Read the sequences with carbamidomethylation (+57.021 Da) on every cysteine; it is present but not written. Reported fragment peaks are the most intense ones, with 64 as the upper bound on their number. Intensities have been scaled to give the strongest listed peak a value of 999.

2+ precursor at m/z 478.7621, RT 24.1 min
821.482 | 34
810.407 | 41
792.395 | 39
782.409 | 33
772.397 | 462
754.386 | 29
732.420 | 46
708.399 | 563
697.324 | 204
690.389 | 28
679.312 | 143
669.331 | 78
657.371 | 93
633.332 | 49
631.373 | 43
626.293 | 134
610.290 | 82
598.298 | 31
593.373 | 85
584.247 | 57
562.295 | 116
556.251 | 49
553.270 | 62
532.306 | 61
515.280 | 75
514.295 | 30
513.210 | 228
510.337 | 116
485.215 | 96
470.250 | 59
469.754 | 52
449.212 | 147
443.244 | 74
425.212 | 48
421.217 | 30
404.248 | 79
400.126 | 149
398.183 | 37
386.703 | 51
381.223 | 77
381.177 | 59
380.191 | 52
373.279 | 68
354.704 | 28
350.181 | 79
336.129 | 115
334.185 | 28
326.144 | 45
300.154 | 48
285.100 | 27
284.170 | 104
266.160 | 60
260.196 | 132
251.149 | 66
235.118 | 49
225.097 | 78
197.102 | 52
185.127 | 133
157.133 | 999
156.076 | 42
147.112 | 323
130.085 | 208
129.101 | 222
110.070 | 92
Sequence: AIDM(+15.99)HLLK 99%
PTMs: oxidation on M4 | Molecular formula: C42H73N11O12S | Calculated mass: 955.5161 Da | Explained intensity: 70% | Protein match: Two component transcriptional regulator, LytTR family (Fjoh_3483, A5FE78) | Protein's organism: Flavobacterium johnsoniae | Precursor neutral mass: 955.510 Da | Order taken from the database: none
Annotation:
- 110.070: immonium H
- 129.101: y1-H2O
- 130.085: y1-NH3
- 147.112: y1
- 157.133: a2
- 185.127: b2
- 251.149: int. HL
- 260.196: y2
- 285.100: int. M(+15.99)H
- 300.154: b3
- 354.704: y6-CH4SO++
- 373.279: y3
- 386.703: y6++
- 398.183: int. M(+15.99)HL
- 400.126: int. DM(+15.99)H
- 443.244: y7++
- 469.754: p-H2O++
- 470.250: p-NH3++
- 510.337: y4
- 513.210: int. IDM(+15.99)H
- 556.251: a5
- 584.247: b5
- 593.373: y5-CH4SO
- 633.332: b6-CH4SO
- 657.371: y5
- 669.331: a6
- 697.324: b6
- 708.399: y6-CH4SO
- 754.386: y6-H2O
- 772.397: y6
- 792.395: b7-H2O
- 810.407: b7
- 821.482: y7-CH4SO

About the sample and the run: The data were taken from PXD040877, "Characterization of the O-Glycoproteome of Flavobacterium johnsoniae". The origin of the sample is Flavobacterium johnsoniae UW101. The study characterises the O-glycoproteome of the gliding Bacteroidota bacterium Flavobacterium johnsoniae, identifying glycosylation sites and the major glycan structure. Cells were fractionated into membrane (cell envelope), soluble and culture fluid fractions. Each fraction was separated by SDS-PAGE into 12 bands and analysed. Experimental condition: strain: UW101; material: soluble fraction; extract: SDS-PAGE gel bands, trypsin digest. Digestion protease: trypsin. Which instrument? Orbitrap Fusion Lumos.